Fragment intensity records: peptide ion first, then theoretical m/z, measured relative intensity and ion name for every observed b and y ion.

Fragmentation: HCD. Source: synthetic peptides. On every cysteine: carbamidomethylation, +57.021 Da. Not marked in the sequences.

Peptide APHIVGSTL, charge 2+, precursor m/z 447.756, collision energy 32
132.102	100	y1
169.097	7	b2
233.150	40	y2
306.156	49	b3
419.240	36	b4
518.309	29	b5
575.330	28	b6
662.362	19	b7
763.410	10	b8

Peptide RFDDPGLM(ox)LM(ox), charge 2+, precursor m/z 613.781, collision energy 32
166.053	72	y1
279.137	61	y2
304.177	1	b2
344.656	2	b6 2+
401.198	6	b7 2+
419.204	14	b3
426.173	15	y3
474.716	10	b8 2+
531.258	1	b9 2+
534.231	100	b4
539.257	1	y4
631.283	3	b5
688.305	39	b6
693.331	8	y6
801.389	71	b7
948.424	51	b8
1061.508	11	b9

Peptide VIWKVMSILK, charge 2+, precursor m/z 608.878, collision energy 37
147.113	70	y1
213.160	36	b2
260.197	48	y2
373.281	8	y3
399.239	6	b3
460.313	31	y4
502.802	20	y8 2+
527.334	9	b4
559.344	25	y9 2+
591.353	46	y5
626.402	17	b5
690.422	100	y6
818.517	76	y7
844.475	11	b7
957.559	6	b8
1004.596	79	y8

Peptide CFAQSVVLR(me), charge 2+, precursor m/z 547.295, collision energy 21
189.135	8	y1
302.219	11	y2
308.106	57	b2
379.143	41	b3
393.745	3	y7 2+
401.287	21	y3
467.279	3	y8 2+
500.355	16	y4
507.202	19	b4
587.388	53	y5
594.234	5	b5
693.302	3	b6
715.446	48	y6
786.483	100	y7
792.371	4	b7
905.455	3	b8
933.552	5	y8

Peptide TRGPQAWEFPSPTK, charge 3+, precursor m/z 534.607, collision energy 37
147.113	17	y1
248.160	18	y2
258.156	8	b2
265.153	15	y5 2+
270.648	3	b5 2+
315.178	9	b3
345.213	100	y3
432.245	33	y4
463.728	8	b8 2+
529.298	86	y5
540.289	39	b5
611.326	84	b6
676.366	45	y6
797.405	26	b7
805.409	30	y7
926.448	39	b8
991.488	3	y8

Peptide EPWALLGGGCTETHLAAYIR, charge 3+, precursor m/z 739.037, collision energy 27
175.119	3	y1
227.103	1	b2
288.203	2	y2
413.182	2	b3
451.266	3	y3
472.769	2	y8 2+
484.219	4	b4
522.303	4	y4
587.814	2	y10 2+
593.341	9	y5
597.303	5	b5
667.830	2	y11 2+
696.340	7	y12 2+
706.425	6	y6
710.387	3	b6
724.851	18	y13 2+
753.362	100	y14 2+
809.904	75	y15 2+
843.484	5	y7
866.446	30	y16 2+
901.965	13	y17 2+
944.531	6	y8
995.004	6	y18 2+
1073.574	3	y9
1174.621	2	y10
1505.717	1	y14

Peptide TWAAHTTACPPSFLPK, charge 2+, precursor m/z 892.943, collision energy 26
147.113	4	y1
244.166	100	y2
288.134	7	b2
357.250	15	y3
359.171	14	b3
430.208	5	b4
567.267	30	b5
668.315	23	b6
678.342	30	y12 2+
713.861	23	y13 2+
749.380	23	y14 2+
769.363	5	b7
771.364	5	b14 2+
785.456	59	y7
840.400	15	b8
945.486	25	y8
1000.431	59	b9
1016.523	16	y9
1117.571	38	y10
1218.619	53	y11
1355.678	14	y12
1428.636	5	b13
1541.721	27	b14

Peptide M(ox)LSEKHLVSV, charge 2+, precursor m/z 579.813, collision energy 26
118.086	2	y1
205.118	39	y2
261.127	20	b2
304.187	8	y3
348.159	5	b3
371.681	8	b6 2+
428.223	53	b7 2+
477.758	100	b8 2+
521.273	40	b9 2+
554.330	6	y5
742.355	7	b6
811.467	3	y7
855.439	22	b7
898.499	36	y8
954.508	23	b8
1011.583	5	y9

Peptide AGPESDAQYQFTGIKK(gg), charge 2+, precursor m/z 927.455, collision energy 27
226.119	17	b3
261.156	26	y1
355.161	20	b4
389.251	66	y2
557.220	18	b6
559.356	42	y4
628.257	20	b7
660.404	38	y5
756.316	18	b8
807.472	51	y6
863.426	100	y14 2+
891.936	17	y15 2+
919.379	21	b9
935.531	37	y7
1047.438	13	b10
1098.594	68	y8
1194.506	15	b11
1226.653	33	y9
1295.554	9	b12
1297.690	43	y10
1412.717	32	y11
1465.659	13	b14
1499.749	41	y12

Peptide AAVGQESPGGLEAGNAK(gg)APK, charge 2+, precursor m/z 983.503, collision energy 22
244.166	33	y2
315.203	23	y3
556.273	22	b6
557.341	7	y4
628.378	6	y5
643.305	44	b7
662.354	9	y13 2+
797.379	8	b9
799.442	13	y7
834.421	8	y16 2+
862.932	44	y17 2+
870.479	16	y8
912.466	44	y18 2+
967.484	15	b11
999.522	24	y9
1096.527	14	b12
1323.702	100	y13
1410.734	45	y14
1539.776	10	y15
1651.803	10	b17
1722.841	17	b18

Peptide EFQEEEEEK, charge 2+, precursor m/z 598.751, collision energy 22
147.113	14	y1
276.155	15	y2
277.118	18	b2
405.198	22	y3
460.696	49	y7 2+
534.241	58	y4
663.283	68	y5
792.326	100	y6
920.384	47	y7
1050.390	2	b8